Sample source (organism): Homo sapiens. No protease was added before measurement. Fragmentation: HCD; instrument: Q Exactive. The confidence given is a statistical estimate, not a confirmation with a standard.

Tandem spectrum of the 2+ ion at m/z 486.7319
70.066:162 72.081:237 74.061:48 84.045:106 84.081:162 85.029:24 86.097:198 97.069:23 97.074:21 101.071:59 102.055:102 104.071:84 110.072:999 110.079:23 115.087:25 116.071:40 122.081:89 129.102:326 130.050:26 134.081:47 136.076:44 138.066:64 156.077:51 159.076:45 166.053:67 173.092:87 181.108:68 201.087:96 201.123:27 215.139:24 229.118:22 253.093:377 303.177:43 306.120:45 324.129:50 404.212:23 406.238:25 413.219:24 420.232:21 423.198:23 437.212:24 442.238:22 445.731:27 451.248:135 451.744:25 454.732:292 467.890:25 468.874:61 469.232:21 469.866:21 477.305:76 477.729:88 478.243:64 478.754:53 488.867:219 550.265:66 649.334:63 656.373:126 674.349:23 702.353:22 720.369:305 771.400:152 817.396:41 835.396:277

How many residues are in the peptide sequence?
Its length is 8 residues.

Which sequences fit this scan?
HDAVVREM[Oxidation] (high, 99%)

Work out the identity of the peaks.
72.08,imm. V
84.05,imm. E-H2O
102.06,imm. E
110.07,imm. H
166.05,y1
253.09,b2
306.12,b3-H2O
324.13,b3
404.21,b7²⁺
423.20,b4
454.73,precursor-CH4SO²⁺
477.73,precursor-H2O²⁺
550.27,y4
649.33,y5
656.37,y6-CH4SO
702.35,y6-H2O
720.37,y6
771.40,y7-CH4SO
835.40,y7